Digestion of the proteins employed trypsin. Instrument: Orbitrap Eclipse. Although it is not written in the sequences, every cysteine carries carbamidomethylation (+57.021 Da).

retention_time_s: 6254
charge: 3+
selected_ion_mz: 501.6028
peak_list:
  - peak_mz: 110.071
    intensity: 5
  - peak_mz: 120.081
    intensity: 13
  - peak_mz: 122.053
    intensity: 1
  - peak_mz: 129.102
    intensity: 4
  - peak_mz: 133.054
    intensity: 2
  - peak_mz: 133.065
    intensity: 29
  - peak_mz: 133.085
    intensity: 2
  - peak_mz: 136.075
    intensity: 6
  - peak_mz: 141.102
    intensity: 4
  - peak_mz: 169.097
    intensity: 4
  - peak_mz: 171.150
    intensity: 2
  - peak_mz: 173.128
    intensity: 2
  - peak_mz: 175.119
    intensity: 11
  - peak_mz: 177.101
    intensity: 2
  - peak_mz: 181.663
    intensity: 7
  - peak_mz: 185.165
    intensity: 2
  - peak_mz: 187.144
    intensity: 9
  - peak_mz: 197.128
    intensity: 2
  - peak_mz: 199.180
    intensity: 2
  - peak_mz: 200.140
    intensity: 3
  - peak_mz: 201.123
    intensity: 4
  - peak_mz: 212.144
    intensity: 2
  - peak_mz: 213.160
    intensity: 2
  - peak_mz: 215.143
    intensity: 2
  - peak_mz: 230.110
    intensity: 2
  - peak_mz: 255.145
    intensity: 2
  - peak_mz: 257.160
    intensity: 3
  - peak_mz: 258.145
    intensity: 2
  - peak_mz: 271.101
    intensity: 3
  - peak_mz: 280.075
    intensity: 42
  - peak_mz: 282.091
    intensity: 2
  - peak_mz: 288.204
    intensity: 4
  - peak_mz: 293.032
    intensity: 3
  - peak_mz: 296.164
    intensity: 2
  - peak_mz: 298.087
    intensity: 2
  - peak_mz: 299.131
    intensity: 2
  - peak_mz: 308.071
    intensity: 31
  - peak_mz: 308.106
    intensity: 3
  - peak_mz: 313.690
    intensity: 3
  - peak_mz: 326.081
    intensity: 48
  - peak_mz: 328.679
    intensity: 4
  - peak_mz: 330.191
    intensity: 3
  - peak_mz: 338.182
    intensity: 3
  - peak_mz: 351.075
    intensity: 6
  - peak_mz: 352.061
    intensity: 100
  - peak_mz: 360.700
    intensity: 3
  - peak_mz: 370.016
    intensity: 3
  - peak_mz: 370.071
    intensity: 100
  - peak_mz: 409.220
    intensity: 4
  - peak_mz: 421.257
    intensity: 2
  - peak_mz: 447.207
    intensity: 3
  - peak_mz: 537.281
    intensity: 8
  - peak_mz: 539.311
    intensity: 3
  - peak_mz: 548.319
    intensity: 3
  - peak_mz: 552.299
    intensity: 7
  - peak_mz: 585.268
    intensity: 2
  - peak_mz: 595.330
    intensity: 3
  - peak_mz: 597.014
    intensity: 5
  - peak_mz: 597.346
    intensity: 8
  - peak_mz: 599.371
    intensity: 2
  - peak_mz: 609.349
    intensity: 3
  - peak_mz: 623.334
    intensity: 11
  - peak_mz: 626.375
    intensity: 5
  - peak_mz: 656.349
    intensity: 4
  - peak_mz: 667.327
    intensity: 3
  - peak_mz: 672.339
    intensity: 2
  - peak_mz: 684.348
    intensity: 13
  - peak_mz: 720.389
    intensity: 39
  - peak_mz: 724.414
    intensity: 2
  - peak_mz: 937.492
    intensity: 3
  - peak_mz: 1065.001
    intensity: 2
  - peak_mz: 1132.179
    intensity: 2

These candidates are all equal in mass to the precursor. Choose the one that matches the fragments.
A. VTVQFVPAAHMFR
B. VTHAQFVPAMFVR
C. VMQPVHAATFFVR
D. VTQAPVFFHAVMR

B - VTHAQFVPAMFVR. The b and y ions that match come to 2 for A, 11 for B, 2 for C and 3 for D.

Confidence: 99%
Marked peaks: [(110.071, "Imm-H"), (120.081, "Imm-F"), (173.128, "a2"), (175.119, "y1"), (201.123, "b2"), (257.160, "y2-NH3"), (338.182, "b3"), (360.700, "y6^2"), (409.220, "b4"), (421.257, "y3"), (447.207, "internal-PAMF"), (537.281, "b5"), (552.299, "y4"), (623.334, "y5"), (656.349, "a6"), (667.327, "b6-NH3"), (684.348, "b6"), (720.389, "y6")]